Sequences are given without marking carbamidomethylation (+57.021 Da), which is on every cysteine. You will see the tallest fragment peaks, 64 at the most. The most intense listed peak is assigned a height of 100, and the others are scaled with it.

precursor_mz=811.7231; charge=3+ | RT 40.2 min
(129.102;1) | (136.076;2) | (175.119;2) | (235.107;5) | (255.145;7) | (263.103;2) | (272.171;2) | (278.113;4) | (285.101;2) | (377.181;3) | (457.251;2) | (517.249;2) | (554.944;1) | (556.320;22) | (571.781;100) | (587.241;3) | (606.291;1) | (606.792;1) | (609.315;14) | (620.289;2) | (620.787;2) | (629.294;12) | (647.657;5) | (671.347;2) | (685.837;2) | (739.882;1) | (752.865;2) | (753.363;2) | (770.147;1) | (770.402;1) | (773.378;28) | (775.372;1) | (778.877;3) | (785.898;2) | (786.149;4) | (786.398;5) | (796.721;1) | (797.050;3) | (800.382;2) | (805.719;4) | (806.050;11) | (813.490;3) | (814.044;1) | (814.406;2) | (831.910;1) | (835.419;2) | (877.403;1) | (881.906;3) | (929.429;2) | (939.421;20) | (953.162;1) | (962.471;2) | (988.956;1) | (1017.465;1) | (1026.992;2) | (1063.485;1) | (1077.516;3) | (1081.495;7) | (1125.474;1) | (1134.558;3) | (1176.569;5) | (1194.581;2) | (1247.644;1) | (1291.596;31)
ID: DFTEDRIWLN(deam)GREEDVGQPR (0.99)
Modifications: deamidation on N10
Formula: C104H157N31O37
Theoretical neutral mass: 2432.1357 Da
Bonds covered: 14 of 19
Protein's organism: Homo sapiens
Residues the ladder does not order: T3-R6, G11-R12
Interpreted peaks: 175.119 = y1, 272.171 = y2, 457.251 = y4, 556.320 = y5, 671.347 = y6, 929.429 = y8, 571.781 = y10++, 629.294 = y11++, 685.837 = y12++, 778.877 = y13++, 835.419 = y14++, 773.378 = y19+++, 263.103 = b2, 877.403 = b7, 1063.485 = b8, 1176.569 = b9, 1291.596 = b10, 752.865 = b12++, 881.906 = b14++, 939.421 = b15++, 988.956 = b16++, 1017.465 = b17++, 1081.495 = b18++, 255.145 = y2-NH3, 620.289 = y11-H2O++, 620.787 = y11-NH3++, 962.471 = y16-NH3++, 1026.992 = y17-NH3++, 1077.516 = y18-NH3++, 235.107 = a2, 805.719 = precursor-H2O+++, 806.050 = precursor-NH3+++, 753.363 = b12++ iso1

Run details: The sample was taken from Homo sapiens. Protein digestion was performed with trypsin. MS/MS fragmentation: HCD.